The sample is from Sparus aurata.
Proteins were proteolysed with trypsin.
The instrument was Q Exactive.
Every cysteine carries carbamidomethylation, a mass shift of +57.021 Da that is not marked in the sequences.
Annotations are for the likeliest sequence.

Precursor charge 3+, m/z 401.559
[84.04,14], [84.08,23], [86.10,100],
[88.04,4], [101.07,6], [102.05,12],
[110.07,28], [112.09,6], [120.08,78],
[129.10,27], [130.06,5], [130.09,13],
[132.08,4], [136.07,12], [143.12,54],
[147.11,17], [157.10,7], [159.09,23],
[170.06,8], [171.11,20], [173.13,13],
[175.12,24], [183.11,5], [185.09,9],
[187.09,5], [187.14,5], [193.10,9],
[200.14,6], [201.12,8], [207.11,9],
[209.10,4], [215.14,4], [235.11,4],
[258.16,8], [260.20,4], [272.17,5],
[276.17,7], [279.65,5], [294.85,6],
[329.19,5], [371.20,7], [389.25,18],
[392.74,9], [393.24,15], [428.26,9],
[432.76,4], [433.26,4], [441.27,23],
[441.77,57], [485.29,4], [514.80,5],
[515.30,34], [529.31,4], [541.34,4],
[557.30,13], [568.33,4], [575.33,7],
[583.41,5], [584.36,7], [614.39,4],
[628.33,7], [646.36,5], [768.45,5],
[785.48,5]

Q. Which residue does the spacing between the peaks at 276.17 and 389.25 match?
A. A difference of 113.08 is observed; it matches leucine or isoleucine (L/I), residue mass 113.08.

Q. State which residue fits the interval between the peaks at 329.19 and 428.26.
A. The separation is 99.07, consistent with valine (V) at residue mass 99.07.

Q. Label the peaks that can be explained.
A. {"y1 +R": 175.12, "y2 +T": 276.17, "y3 +L": 389.25, "y4 +W": 575.33, "y5 +A": 646.36, "b3 +RAT": 329.19, "b4 +V": 428.26, "b5 +E": 557.30, "b6 +A": 628.33, "y4-17(2+)": 279.65, "a5": 529.31, "imm(E-18)": 84.04, "imm(L/I)": 86.10, "imm(E)": 102.05, "imm(R-17)": 112.09, "imm(W)": 159.09}

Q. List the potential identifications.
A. {"RATVEAWLTR": "99%"}

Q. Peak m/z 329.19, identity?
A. m/z 329.19: b3, the first 3 residues (RAT), charge 1+.

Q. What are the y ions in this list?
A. y1, y2, y3, y4 and y5.

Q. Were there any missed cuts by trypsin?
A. 1 in total, after R1.